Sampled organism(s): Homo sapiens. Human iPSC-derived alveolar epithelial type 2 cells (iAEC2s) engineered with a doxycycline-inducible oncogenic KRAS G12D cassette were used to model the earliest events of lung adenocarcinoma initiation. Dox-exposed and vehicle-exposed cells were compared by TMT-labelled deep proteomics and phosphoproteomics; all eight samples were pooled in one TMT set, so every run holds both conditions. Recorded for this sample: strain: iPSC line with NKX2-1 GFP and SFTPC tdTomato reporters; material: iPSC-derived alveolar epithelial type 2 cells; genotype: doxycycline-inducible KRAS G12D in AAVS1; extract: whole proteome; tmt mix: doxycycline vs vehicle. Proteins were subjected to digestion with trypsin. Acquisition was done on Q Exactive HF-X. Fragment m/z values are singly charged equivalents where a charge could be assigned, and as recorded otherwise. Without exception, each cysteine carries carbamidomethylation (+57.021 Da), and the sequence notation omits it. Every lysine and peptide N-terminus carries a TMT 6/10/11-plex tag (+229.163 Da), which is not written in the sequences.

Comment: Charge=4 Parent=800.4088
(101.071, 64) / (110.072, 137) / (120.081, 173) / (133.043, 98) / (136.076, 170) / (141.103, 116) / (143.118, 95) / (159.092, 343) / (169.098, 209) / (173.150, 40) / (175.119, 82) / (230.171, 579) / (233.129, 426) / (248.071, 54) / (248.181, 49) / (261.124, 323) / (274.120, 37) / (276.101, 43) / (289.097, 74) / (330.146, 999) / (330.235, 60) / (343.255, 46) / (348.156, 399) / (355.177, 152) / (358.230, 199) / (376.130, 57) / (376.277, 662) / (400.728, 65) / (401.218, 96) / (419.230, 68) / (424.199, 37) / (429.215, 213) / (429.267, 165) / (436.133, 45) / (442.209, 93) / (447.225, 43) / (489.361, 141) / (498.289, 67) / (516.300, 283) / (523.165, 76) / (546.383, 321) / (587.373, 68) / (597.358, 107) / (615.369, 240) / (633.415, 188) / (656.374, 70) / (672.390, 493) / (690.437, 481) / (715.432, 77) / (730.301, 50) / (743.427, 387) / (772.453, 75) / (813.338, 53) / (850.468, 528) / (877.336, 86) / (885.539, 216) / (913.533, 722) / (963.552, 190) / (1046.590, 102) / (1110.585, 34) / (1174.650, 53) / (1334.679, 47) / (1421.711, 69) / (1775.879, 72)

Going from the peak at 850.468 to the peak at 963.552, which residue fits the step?
Gap of 113.084 observed, consistent with residue mass 113.084 for leucine or isoleucine (L/I).

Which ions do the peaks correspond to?
376.28 y1 +K; 489.36 y2 +L; 546.38 y3 +G; 633.42 y4 +S; 690.44 y5 +G; 850.47 y6 +C; 963.55 y7 +I; 1110.59 y8 +M[Oxidation]; 358.23 b1 +Q; 429.27 b2 +A; 516.30 b3 +S; 615.37 b4 +V; 672.39 b5 +G; 743.43 b6 +A; 913.53 b8 +GI; 1046.59 y8-CH4SO; 1174.65 y9-CH4SO; 1334.68 y10-CH4SO; 1421.71 y11-CH4SO; 1775.88 y14-CH4SO; 498.29 b3-H2O; 597.36 b4-H2O; 330.24 a1; 587.37 a4; 715.43 a6; 885.54 a8; 141.10 internal PA-CO; 169.10 internal PA; 233.13 internal PY-CO; 248.07 internal SC; 261.12 internal PY; 274.12 internal WS; 276.10 internal QM[Oxidation]; 289.10 internal CQ; 330.15 internal PYS-H2O; 348.16 internal PYS; 355.18 internal PAW; 376.13 internal SCQ; 436.13 internal CQM[Oxidation]; 442.21 internal PAWS; 447.23 internal PYSV; 523.17 internal SCQM[Oxidation]; 730.30 internal PAWSCQ; 101.07 Q immonium; 133.04 C(cam) immonium; 136.08 Y immonium; 159.09 W immonium; 230.17 whole tag

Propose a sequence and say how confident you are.
QASVGAGIPYSVPAWSCQM[Oxidation]ICGSGLK
Confidence: near certain, 98%
Next best: none

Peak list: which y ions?
y1, y2, y3, y4, y5, y6, y7 and y8.

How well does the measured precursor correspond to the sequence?
Taking 800.4092 as the calculated m/z, the error equals -0.5 ppm.

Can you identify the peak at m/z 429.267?
The ion b2 gives the peak at m/z 429.267; it corresponds to the first 2 residues (QA), charge 1+.